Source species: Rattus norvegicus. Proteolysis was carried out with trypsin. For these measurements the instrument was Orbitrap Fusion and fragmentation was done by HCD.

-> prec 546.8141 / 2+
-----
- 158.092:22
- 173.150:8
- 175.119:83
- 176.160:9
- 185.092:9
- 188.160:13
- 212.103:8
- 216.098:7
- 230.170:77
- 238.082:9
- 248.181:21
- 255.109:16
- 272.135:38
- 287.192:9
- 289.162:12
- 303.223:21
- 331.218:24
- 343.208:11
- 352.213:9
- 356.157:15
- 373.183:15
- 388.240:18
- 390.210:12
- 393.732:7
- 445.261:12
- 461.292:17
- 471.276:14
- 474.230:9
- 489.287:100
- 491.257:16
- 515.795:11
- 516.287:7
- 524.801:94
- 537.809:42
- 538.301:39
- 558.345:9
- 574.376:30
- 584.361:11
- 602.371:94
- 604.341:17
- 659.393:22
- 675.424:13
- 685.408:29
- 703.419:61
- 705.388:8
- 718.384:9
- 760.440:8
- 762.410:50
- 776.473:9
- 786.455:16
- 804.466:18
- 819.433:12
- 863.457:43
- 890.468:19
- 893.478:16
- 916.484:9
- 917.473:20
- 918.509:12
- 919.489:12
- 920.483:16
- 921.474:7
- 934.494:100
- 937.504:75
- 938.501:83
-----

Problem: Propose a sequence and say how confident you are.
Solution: (tmt)-TGTLTTNR (confidence 0.99)

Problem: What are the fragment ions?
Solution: b3 at 489.29, b4 at 602.37, y1 at 175.12, cleaved tag at 230.17, b5 at 703.42, y7 at 762.41, precursor-H2O^2 at 537.81, precursor-NH3^2 at 538.30, y2-NH3 at 272.14, a4 at 574.38, b5-H2O at 685.41, b1 at 331.22, y1-NH3 at 158.09, a1 at 303.22, b6 at 804.47, b2 at 388.24, a3 at 461.29, y5 at 604.34, b6-H2O at 786.46, y4 at 491.26, y3-NH3 at 373.18, b3-H2O at 471.28, a5 at 675.42, y2 at 289.16, b7 at 918.51, y3 at 390.21, b4-H2O at 584.36, y4-NH3 at 474.23, a6 at 776.47, y6 at 705.39, internal TN at 216.10